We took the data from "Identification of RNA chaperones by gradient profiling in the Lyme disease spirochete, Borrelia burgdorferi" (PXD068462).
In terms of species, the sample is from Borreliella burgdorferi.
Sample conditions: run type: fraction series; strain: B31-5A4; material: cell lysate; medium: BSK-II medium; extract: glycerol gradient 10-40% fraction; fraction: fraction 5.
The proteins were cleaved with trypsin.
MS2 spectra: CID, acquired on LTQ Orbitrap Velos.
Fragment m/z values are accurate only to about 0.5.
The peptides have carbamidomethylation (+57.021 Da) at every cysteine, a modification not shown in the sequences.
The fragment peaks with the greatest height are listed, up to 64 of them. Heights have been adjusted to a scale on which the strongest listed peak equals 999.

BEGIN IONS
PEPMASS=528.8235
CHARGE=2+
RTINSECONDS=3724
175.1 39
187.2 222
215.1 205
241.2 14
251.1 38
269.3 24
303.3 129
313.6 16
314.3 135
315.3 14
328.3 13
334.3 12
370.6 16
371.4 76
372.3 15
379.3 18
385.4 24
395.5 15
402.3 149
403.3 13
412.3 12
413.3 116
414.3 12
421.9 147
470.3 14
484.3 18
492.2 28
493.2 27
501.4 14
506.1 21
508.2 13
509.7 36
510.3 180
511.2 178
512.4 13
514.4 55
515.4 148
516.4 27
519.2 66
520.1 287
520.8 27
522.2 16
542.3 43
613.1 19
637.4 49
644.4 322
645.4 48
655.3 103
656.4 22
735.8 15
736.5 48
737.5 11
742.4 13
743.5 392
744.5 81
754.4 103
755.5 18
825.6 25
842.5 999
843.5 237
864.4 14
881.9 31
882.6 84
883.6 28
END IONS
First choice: TIVVEIVQR
P(correct): 0.99
Modified residues: none
Species: Borreliella burgdorferi
Measured neutral mass: 1055.632 Da
Order taken from the database: T1-I2
Identified fragments:
- 175.1: y(1)
- 187.2: a(2)
- 215.1: b(2)
- 303.3: y(2)
- 314.3: b(3)
- 402.3: y(3)
- 403.3: y(3) M+1
- 413.3: b(4)
- 414.3: b(4) M+1
- 421.9: y(7)^2
- 514.4: a(5)
- 515.4: y(4)
- 516.4: y(4) M+1
- 520.1: precursor-H2O^2
- 542.3: b(5)
- 637.4: b(6)-H2O
- 644.4: y(5)
- 645.4: y(5) M+1
- 655.3: b(6)
- 656.4: b(6) M+1
- 736.5: b(7)-H2O
- 737.5: b(7)-H2O M+1
- 743.5: y(6)
- 744.5: y(6) M+1
- 754.4: b(7)
- 755.5: b(7) M+1
- 825.6: y(7)-NH3
- 842.5: y(7)
- 843.5: y(7) M+1
- 882.6: b(8)
- 883.6: b(8) M+1